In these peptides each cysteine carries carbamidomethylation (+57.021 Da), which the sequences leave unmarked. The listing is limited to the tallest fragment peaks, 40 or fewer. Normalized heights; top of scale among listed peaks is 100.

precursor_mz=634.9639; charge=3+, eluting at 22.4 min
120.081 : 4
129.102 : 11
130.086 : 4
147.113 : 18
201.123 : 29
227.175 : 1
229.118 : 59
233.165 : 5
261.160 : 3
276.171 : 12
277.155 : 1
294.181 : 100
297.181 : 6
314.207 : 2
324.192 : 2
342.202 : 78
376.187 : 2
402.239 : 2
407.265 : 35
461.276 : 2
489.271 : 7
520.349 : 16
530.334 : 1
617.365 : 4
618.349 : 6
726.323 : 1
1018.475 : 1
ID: IDPTGTYHGDSDLQLDR, probability 0.55
Precursor neutral mass: 1901.870 Da
Fragment ions:
201.123 → a2
229.118 → b2
1018.475 → y9

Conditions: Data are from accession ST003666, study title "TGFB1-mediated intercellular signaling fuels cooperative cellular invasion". Source organism: Homo sapiens. Sample details: material: conditioned medium; strain: follower subpopulation. Digestion: trypsin. Precursors were fragmented using HCD; instrument: Thermo Orbitrap Fusion Lumos Tribrid.